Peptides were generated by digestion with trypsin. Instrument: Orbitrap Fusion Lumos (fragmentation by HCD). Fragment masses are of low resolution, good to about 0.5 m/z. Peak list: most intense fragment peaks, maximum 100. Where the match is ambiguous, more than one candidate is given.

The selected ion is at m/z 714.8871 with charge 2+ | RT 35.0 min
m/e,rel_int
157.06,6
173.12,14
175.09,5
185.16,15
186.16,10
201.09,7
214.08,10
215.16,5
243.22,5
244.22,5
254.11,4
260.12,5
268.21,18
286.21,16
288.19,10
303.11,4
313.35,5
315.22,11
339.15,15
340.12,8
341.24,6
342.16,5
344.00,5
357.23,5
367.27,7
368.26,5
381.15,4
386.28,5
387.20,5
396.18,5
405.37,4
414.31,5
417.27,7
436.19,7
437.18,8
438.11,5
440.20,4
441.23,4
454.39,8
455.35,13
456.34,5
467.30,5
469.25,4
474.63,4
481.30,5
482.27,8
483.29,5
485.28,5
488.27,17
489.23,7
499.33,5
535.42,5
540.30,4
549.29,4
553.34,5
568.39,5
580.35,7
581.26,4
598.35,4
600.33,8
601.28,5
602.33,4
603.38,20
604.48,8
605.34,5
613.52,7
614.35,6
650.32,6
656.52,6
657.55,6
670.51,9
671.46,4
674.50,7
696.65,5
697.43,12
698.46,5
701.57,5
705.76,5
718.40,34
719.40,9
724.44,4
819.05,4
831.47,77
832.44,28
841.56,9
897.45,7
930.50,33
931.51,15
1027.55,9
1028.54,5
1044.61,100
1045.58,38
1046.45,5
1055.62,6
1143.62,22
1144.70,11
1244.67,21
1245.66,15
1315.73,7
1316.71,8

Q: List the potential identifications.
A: IATVNVLDDAEIR
Assignment confidence: 0.99

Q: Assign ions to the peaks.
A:
1044.61	y9
831.47	y7
1045.58	y9 M+1
718.40	y6
930.50	y8
832.44	y7 M+1
1143.62	y10
1244.67	y11
603.38	y5
268.21	b3-H2O
488.27	y4
286.21	b3
931.51	y8 M+1
1245.66	y11 M+1
185.16	b2
1144.70	y10 M+1
288.19	y2
1027.55	y9-NH3
719.40	y6 M+1
604.48	y5 M+1
482.27	b5-NH3
580.35	b6-H2O
489.23	y4 M+1
417.27	y3
367.27	b4-H2O
1315.73	y12
175.09	y1
499.33	b5
357.23	a4
481.30	b5-H2O
1028.54	y9-NH3 M+1
598.35	b6

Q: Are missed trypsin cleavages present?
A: None present.